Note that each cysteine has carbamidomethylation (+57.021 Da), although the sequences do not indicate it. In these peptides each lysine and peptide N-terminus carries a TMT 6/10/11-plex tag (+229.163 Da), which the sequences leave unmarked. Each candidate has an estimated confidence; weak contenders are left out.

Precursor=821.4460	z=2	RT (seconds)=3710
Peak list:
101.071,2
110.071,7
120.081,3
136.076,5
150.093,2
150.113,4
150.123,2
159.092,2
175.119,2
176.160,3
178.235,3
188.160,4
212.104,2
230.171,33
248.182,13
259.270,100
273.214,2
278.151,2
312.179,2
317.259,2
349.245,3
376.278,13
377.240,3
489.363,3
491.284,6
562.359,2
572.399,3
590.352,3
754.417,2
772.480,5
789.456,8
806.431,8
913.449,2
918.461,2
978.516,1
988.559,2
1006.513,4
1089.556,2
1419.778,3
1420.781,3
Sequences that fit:
1. FNVTDAEM(ox)LK: 0.99
Mods: oxidation on M8; Molecular formula: C67[13C]8H122N14[15N]2O22S; Calculated monoisotopic mass: 1640.8849 Da; Precursor mass error: -4.6 ppm; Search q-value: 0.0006; Observed mass: 1640.877 Da; Residues the ladder does not order: T4-D5, A6-E7
Labelled peaks: tag ion at 230.171 | y1 at 376.278 | b5 at 806.431 | prec-CH4SO++ at 789.456 | b2 at 491.284 | y5-CH4SO at 772.480 | b7 at 1006.513 | y3-CH4SO at 572.399 | y2 at 489.363 | b3 at 590.352 | b1 at 377.240 | a1 at 349.245 | imm(F) at 120.081 | a3 at 562.359 | y7-CH4SO at 988.559 | a7 at 978.516

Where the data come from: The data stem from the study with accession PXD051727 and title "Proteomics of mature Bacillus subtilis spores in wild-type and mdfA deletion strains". Origin (species): Bacillus subtilis PY79. Recorded for this sample: strain: PY79; material: mature spores; extract: high pH reversed-phase peptide fraction; fraction: 4. Proteins were digested with trypsin. MS instrument: Orbitrap Fusion.